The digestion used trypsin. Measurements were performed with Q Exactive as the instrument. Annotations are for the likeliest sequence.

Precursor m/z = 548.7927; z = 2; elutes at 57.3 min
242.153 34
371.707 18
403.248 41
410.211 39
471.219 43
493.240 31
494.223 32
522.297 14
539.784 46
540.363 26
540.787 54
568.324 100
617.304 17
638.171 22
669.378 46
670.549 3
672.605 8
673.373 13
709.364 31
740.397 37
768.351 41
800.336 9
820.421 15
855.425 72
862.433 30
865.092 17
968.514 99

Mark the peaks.
y(4) 568.324, y(8) 968.514, y(7) 855.425, prec-H2O++ 539.784, y(5) 669.378, b(4)-H2O 410.211, y(6) 740.397, b(2) 242.153

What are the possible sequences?
QIDATFVRF (0.99)